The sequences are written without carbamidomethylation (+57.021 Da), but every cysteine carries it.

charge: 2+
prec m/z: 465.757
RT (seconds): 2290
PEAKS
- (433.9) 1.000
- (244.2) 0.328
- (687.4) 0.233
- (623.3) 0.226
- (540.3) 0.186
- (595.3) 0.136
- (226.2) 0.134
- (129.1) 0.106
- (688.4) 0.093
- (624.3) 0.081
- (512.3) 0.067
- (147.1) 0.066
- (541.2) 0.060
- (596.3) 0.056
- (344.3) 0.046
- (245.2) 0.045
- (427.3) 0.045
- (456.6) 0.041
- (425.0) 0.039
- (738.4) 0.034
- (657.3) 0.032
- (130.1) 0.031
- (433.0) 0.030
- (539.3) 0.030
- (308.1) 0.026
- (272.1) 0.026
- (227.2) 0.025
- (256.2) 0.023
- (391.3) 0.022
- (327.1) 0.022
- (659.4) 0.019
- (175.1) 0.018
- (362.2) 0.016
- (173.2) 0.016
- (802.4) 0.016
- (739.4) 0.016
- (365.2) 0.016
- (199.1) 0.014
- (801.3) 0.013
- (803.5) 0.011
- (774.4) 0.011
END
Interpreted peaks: y1 147.1 | y2 244.2 | y3 391.3 | b2 226.2 | b3 327.1 | b5 540.3 | b6 687.4 | y1-H2O 129.1 | a5 512.3 | b5 13C 541.2
First choice: KPTVNM(ox)PK
Estimated probability: 0.99
Close rivals: -
Molecular formula: C40H71N11O12S
Theoretical neutral mass: 929.5004 Da
Share of listed intensity explained: 35%
From protein: Neuroblast differentiation-associated protein AHNAK (si:ch211-125o16.4, A0A8M2B557)
Position in protein: 614-621
Organism: Danio rerio
Precursor neutral mass: 929.499 Da
Order not shown by the fragments: K1-P2, V4-N5

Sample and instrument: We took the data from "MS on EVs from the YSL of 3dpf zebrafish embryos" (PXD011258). The specimen is from Danio rerio. Sample details: material: extracellular vesicles. Enzyme used for proteolysis: trypsin. Precursors were fragmented using HCD; instrument: LTQ Orbitrap. MS2 resolution: low (0.5 m/z tolerance).